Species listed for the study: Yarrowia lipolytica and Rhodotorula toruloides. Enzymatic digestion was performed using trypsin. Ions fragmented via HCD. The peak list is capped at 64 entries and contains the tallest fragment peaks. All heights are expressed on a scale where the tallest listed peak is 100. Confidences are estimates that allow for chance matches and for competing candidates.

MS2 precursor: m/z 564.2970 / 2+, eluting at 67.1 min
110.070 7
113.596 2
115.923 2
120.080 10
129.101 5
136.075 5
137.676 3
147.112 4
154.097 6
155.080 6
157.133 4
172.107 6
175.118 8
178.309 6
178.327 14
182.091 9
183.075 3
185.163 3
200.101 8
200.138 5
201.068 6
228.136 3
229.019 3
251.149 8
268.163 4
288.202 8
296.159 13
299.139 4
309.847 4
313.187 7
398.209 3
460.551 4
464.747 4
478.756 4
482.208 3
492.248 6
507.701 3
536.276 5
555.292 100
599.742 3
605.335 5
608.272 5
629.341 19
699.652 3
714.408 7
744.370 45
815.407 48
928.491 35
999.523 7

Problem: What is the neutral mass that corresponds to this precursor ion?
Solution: Multiplying (m/z − 1.00728) by 2 gives a neutral mass of 1126.579 Da.

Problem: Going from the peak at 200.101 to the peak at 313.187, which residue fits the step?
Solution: It works out to 113.086, which fits leucine or isoleucine (L/I) (residue mass 113.084).

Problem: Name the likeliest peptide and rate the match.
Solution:
* QALADC[+125.0477]ILR - 99%

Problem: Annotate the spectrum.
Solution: 175.118: y1; 288.202: y2; 629.341: y4; 744.370: y5; 815.407: y6; 928.491: y7; 464.747: y7²⁺; 999.523: y8; 200.101: b2; 313.187: b3; 182.091: b2-H2O; 183.075: b2-NH3; 296.159: b3-NH3; 172.107: a2; 555.292: prec-H2O²⁺